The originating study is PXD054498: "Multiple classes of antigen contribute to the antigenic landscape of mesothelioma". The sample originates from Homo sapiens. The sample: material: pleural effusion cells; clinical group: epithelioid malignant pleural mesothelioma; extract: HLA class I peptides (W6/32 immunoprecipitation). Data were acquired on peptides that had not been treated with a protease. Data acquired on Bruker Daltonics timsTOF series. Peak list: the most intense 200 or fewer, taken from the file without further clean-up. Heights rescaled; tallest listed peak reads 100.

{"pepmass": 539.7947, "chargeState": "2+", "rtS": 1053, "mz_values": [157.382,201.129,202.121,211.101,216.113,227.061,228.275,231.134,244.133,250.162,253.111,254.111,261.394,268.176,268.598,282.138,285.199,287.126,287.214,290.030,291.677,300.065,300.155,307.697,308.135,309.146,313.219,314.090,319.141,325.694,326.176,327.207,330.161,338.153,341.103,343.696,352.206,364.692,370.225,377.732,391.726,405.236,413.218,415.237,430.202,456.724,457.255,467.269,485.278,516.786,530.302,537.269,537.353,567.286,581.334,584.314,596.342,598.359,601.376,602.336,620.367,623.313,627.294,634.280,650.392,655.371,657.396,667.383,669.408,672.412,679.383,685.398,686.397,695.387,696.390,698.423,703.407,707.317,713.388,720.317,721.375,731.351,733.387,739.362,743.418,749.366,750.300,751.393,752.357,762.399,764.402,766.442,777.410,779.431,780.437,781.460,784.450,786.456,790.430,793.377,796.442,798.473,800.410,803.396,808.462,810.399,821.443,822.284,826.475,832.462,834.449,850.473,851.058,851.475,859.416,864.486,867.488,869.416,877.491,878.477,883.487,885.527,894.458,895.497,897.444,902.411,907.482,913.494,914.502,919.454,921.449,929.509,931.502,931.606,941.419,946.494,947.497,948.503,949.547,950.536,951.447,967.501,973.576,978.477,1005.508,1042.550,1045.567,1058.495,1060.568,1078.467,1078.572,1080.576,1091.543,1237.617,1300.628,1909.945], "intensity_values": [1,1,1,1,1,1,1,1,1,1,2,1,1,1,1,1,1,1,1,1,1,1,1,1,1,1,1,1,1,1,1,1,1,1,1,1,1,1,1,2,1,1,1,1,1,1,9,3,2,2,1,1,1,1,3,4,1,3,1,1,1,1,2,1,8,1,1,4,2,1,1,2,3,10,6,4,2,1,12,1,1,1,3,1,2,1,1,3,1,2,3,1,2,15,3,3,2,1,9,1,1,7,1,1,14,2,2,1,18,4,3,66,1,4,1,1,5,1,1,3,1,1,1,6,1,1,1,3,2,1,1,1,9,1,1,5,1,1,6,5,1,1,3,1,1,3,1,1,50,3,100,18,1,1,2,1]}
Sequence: EVAERKLSF
Confidence: confident
Mods: none
Formula: C48H79N13O15
Monoisotopic mass: 1077.5819 Da
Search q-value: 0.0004
Protein match: Golgin subfamily B member 1 (GOLGB1, Q14789)
Protein positions: 327-335
Species: Homo sapiens
Measured neutral mass: 1077.575 Da
Marked peaks: 253.111 (y2); 650.392 (y5); 325.694 (y5^2); 779.431 (y6); 850.473 (y7); 949.547 (y8); 300.155 (b3); 713.388 (b6); 826.475 (b7); 913.494 (b8); 457.255 (b8^2); 762.399 (y6-NH3); 832.462 (y7-H2O); 211.101 (b2-H2O); 282.138 (b3-H2O); 567.286 (b5-H2O); 695.387 (b6-H2O); 808.462 (b7-H2O); 405.236 (b7-NH3^2); 895.497 (b8-H2O); 685.398 (a6); 798.473 (a7); 1078.572 (prec); 485.278 (internal-AERK); 254.111 (y2 isotope); 696.390 (b6-H2O isotope); 780.437 (y6 isotope); 851.475 (y7 isotope); 914.502 (b8 isotope); 950.536 (y8 isotope)